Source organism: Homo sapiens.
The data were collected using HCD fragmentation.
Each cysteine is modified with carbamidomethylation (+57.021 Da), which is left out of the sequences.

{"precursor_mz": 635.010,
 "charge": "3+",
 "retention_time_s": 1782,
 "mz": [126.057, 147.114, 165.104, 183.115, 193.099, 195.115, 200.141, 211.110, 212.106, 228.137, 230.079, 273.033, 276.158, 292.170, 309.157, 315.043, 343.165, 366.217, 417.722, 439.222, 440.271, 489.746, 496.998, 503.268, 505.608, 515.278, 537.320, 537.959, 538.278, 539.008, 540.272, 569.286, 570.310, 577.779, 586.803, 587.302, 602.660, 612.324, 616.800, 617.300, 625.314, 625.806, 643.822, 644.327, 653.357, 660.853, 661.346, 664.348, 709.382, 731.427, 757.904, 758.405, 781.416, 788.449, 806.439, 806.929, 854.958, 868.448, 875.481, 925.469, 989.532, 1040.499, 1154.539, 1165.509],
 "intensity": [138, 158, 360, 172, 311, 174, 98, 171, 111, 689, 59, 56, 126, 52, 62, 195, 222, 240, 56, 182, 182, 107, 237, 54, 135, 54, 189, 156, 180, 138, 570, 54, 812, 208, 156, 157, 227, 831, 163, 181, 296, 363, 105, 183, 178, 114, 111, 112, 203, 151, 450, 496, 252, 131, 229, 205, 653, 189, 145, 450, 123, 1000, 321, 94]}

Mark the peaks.
ion	m/z
y12^2	612.324
y17^3	570.310
y17^2	854.958
y15^2 M+1	758.405
y15^2	757.904
y7^2	366.217
y16^2	806.439
y18^3	602.660
y14^2	709.382
y5	537.320
y4	440.271
b2	195.115
b12^2 M+1	587.302
y16^3	537.959
b12^2	586.803
y7	731.427
y9	875.481
y8	788.449
y10	989.532
y13^2	660.853
b3	292.170

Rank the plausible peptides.
PPPPPPPPHNSGPPPPPAR
Match probability: 99%